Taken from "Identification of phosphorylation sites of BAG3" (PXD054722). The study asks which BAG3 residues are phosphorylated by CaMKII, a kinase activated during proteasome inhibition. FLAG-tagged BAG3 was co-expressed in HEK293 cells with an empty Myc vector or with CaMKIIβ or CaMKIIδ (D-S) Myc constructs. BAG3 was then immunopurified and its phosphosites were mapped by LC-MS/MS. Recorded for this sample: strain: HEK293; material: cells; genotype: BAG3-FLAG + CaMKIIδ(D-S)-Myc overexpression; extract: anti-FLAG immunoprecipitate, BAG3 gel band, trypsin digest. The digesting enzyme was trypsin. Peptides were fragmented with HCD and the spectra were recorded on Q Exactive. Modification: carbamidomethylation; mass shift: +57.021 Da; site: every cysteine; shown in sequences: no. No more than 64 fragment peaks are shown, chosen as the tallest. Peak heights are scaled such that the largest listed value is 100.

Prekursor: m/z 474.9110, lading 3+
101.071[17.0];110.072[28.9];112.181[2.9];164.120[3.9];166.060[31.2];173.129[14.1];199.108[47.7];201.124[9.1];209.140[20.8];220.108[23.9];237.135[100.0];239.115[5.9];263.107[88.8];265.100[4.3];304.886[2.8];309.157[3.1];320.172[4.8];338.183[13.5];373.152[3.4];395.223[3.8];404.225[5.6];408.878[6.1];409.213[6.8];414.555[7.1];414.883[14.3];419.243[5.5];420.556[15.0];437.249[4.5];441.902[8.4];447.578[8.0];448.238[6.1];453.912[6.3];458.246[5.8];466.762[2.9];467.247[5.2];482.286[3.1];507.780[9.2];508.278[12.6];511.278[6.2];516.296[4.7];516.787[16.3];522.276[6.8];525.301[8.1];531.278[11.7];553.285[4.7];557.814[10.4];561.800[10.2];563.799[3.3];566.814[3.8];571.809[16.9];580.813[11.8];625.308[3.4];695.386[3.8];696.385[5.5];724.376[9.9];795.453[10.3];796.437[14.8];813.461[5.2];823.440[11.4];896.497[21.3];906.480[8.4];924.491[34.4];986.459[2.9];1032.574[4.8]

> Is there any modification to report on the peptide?
Yes. Modification(s): oxidation on M12.

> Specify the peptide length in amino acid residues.
Residues: 12.

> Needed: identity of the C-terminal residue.
Methionine, symbol M.

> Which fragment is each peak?
* 263.107 = y2+
* 986.459 = y8+
* 237.135 = b2+
* 338.183 = b3+
* 437.249 = b4+
* 404.225 = b7++
* 1032.574 = b9+
* 516.787 = b9++
* 580.813 = b10++
* 199.108 = y2-CH4SO+
* 373.152 = y3-H2O+
* 320.172 = b3-H2O+
* 419.243 = b4-H2O+
* 395.223 = b7-H2O++
* 507.780 = b9-H2O++
* 508.278 = b9-NH3++
* 571.809 = b10-H2O++
* 209.140 = a2+
* 173.129 = internal TV-CO
* 201.124 = internal TV
* 239.115 = internal HT
* 101.071 = imm. Q
* 110.072 = imm. H

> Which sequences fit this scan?
VHTVVDRPQQPM[+15.9949]
ID confidence: 0.99
Runners-up: n/a